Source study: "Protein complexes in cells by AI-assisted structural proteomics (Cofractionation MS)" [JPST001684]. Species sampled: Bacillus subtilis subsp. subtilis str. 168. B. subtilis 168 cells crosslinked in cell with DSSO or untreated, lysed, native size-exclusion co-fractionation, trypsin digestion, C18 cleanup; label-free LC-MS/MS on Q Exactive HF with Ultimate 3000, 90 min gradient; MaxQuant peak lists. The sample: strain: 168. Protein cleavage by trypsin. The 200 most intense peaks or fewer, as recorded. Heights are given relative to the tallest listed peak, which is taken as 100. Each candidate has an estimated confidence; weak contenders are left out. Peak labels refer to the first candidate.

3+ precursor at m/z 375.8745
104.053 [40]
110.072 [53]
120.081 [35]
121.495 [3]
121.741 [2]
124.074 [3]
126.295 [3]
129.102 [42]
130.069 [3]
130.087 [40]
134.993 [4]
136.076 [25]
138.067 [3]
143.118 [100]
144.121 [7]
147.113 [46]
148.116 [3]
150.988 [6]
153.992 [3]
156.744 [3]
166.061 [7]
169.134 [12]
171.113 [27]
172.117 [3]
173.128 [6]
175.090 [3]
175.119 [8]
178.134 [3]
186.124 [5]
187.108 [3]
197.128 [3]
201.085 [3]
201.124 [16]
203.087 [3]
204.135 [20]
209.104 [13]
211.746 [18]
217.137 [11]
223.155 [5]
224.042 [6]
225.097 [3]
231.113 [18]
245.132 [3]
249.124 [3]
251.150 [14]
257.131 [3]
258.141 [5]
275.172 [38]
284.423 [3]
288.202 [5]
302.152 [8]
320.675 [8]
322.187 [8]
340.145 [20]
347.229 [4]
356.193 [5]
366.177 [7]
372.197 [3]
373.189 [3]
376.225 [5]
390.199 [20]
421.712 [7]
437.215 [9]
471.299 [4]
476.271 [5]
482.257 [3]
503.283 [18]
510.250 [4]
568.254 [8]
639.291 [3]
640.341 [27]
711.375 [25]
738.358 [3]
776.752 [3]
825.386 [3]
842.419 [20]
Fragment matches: 143.118 [a2] | 110.072 [imm H] | 147.113 [y1] | 129.102 [y1-H2O] | 130.087 [y1-NH3] | 104.053 [imm M] | 275.172 [y3] | 640.341 [y6] | 171.113 [b2] | 711.375 [y7] | 842.419 [y8] | 340.145 [internal-MAH] | 390.199 [y4] | 204.135 [y2] | 503.283 [y5] | 251.150 [internal-HI] | 209.104 [internal-AH] | 217.137 [internal-IM-CO] | 437.215 [internal-AHID] | 302.152 [internal-GIM] | 322.187 [internal-AHI] | 320.675 [y6 2+] | 366.177 [internal-HID] | 144.121 [a2 isotope] | 421.712 [y8 2+] | 223.155 [internal-HI-CO] | 356.193 [y7 2+] | 186.124 [y2-H2O] | 175.090 [internal-MA-CO] | 148.116 [y1 isotope] | 825.386 [y8-NH3] | 373.189 [internal-GIMA] | 187.108 [y2-NH3] | 245.132 [internal-IM] | 172.117 [b2 isotope] | 203.087 [internal-MA]
Proposed sequence: IGIMAHIDAGK - secure
Mods: none | Elemental formula: C49H84N14O14S | Backbone bonds with an ion: 9 of 10 | Source protein: Elongation factor G (fusA, P80868) | Residues: 13-23 | Organism: Bacillus subtilis | Precursor neutral mass: 1124.602 Da